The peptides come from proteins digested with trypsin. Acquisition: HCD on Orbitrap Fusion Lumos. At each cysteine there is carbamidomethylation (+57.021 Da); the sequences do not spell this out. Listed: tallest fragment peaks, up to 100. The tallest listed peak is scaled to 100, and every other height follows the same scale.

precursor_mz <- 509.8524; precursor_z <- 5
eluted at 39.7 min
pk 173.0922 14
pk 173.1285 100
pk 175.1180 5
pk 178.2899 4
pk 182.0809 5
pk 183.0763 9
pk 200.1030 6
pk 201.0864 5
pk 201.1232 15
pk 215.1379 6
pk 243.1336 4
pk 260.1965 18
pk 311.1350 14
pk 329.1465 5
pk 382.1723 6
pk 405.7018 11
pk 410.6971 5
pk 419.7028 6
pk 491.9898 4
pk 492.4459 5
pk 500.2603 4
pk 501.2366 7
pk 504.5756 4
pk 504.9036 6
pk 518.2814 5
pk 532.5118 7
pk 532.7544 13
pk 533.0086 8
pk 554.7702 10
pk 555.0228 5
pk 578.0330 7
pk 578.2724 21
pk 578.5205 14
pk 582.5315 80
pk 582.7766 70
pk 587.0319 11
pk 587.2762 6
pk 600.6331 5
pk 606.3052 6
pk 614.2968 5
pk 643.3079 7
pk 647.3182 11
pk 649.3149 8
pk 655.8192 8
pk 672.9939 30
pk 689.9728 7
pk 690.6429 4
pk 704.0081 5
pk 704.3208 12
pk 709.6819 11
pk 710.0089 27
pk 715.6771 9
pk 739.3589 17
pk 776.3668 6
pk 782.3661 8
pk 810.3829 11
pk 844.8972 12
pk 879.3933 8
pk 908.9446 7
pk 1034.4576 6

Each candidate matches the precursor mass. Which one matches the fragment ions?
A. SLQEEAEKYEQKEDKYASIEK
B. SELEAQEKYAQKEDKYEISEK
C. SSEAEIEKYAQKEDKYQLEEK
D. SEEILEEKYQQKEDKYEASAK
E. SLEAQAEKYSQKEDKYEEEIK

E

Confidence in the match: very strong
Peak assignments: a2 (173.1285) | y9-H2O++ (582.7766) | y16+++ (672.9939) | y2 (260.1965) | y18+++ (739.3589) | b2 (201.1232) | int(EAQ-H2O) (311.1350) | int(EA-CO) (173.0922) | y13++ (844.8972) | y5 (647.3182) | y6++ (405.7018) | y6 (810.3829) | y17+++ (715.6771) | int(EA-H2O) (183.0763) | y10++ (655.8192) | y19+++ (782.3661) | y15+++ (649.3149) | y14++ (908.9446) | y14+++ (606.3052) | int(LE-CO) (215.1379) | int(AQ) (200.1030) | y4 (518.2814) | int(EA) (201.0864) | int(EAQ) (329.1465) | y20^5 (492.4459) | int(LE) (243.1336)